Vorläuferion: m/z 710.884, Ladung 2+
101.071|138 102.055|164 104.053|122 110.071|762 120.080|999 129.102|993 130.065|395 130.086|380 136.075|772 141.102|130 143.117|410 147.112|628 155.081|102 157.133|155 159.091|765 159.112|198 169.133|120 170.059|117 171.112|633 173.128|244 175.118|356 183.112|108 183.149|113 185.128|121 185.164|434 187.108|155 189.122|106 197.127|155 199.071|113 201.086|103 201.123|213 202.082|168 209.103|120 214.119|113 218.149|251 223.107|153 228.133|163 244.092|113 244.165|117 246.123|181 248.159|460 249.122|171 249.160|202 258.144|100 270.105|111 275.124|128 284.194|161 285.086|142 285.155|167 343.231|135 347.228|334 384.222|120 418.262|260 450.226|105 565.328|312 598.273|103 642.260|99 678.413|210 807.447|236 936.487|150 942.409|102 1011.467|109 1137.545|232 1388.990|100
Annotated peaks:
147.11,y1 +K
248.16,y2 +T
347.23,y3 +V
418.26,y4 +A
565.33,y5 +F
678.41,y6 +L
807.45,y7 +E
936.49,y8 +E
171.11,b2 +LG
284.19,b3 +L
129.10,y1-H2O
130.09,y1-NH3
143.12,a2
258.14,internal GLS
102.06,imm E
120.08,imm F
Ranked matches:
1. LGLSNEELFAVTK 99%
Modified residues: none
Chemical formula: C64H105N15O21
Calculated mass: 1419.7609 Da
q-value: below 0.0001
Protein's organism: Nitrospira moscoviensis
Residues whose order the peaks leave open: L1-G2, S4-N5

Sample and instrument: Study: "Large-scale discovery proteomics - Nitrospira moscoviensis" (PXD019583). Biological source: Nitrospira moscoviensis. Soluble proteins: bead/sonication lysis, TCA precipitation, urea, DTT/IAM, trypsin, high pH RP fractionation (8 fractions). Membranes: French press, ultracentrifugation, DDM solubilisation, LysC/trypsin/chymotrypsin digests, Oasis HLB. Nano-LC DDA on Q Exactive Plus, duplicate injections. Recorded for this sample: run type: fraction series; strain: M-1; genome: NZ_CP011801.1; material: cells; medium: NOB mineral salts medium with nitrite; setting: membrane bioreactor, steady state; extract: soluble protein fraction, high pH reversed-phase fractionated; fraction: high pH fraction 6. Enzyme: trypsin.